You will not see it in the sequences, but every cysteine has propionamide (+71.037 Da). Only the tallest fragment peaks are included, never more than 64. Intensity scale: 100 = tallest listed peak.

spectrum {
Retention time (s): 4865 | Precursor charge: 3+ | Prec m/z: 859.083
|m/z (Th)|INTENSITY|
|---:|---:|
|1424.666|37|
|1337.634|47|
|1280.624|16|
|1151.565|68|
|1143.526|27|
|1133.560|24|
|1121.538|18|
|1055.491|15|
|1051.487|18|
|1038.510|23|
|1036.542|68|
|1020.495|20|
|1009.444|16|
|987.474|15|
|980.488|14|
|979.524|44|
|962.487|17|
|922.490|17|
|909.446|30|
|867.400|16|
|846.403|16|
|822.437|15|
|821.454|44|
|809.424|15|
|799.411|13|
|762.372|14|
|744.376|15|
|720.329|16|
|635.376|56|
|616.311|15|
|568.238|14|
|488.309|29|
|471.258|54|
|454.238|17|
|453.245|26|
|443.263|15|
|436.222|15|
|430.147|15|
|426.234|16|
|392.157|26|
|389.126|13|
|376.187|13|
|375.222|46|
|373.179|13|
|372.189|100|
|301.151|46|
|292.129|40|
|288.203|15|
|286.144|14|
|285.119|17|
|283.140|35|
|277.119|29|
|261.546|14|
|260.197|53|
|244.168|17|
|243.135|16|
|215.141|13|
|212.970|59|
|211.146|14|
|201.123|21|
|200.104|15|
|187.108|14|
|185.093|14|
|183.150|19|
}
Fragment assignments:
- 200.104: internal QA
- 201.123: internal LS
- 215.141: internal EL-CO
- 243.135: internal EL
- 260.197: y2
- 277.119: internal FE
- 283.140: b3-H2O
- 292.129: internal YQ
- 301.151: b3
- 372.189: b4
- 375.222: y3
- 376.187: internal FLD
- 443.263: a5
- 453.245: b5-H2O
- 454.238: b5-NH3
- 471.258: b5
- 488.309: y4
- 568.238: internal YQFE
- 616.311: b6-H2O
- 635.376: y5
- 744.376: b7-H2O
- 762.372: b7
- 821.454: y6
- 909.446: b8
- 922.490: y7
- 962.487: y8-NH3
- 979.524: y8
- 1020.495: b9-H2O
- 1036.542: y9
- 1133.560: b10-H2O
- 1151.565: b10
- 1280.624: y11
- 1337.634: y12
- 1424.666: b13
First choice: ATQAVYQFELSGEDGGTWFLDLK
Est. probability: 99%
Modified residues: none
Theoretical neutral mass: 2574.2278 Da
Cleavages seen: 17 of 22
Organism: Bos taurus

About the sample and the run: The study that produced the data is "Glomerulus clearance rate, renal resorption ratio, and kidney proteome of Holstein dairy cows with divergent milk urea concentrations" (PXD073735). The specimen is from Bos taurus. Sample conditions: strain: German Holstein; material: kidney cortex and medulla; medium: total mixed ration, 15% crude protein. The protease used was trypsin. Data were collected on Q Exactive HF.